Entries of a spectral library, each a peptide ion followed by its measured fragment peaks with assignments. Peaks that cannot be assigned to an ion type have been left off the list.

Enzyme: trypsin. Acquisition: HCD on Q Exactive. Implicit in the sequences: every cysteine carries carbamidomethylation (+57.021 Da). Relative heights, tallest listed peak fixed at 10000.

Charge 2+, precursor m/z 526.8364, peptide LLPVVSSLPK
84.08 | 697 "K-NH3 immonium"
86.10 | 10000 "L/I immonium"
129.10 | 1312 "y_1-H2O"
147.11 | 830 "y_1"
199.18 | 4783 "a_2"
227.17 | 1368 "b_2"
244.16 | 3008 "y_2"
296.20 | 579 "internal PVV"
413.75 | 2705 "y_8++"
531.31 | 861 "y_5"
630.38 | 3342 "y_6"
729.44 | 1186 "y_7"
826.50 | 1225 "y_8"
Match probability: 99%

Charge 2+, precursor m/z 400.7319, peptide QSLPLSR
70.07 | 1930 "P immonium"
84.04 | 1085 "Q-NH3 immonium"
86.10 | 10000 "L/I immonium"
101.07 | 1539 "a_1"
175.12 | 1710 "y_1"
183.15 | 745 "internal LP-CO"
188.10 | 298 "a_2"
198.09 | 2300 "b_2-H2O"
199.07 | 225 "b_2-NH3"
211.14 | 238 "internal LP"
216.10 | 641 "b_2"
236.65 | 4651 "y_4++"
262.15 | 923 "y_2"
311.17 | 752 "b_3-H2O"
375.23 | 1217 "y_3"
391.73 | 2976 "p-H2O++"
455.26 | 347 "y_4-NH3"
472.29 | 6489 "y_4"
585.37 | 981 "y_5"
672.40 | 307 "y_6"
Match probability: 99%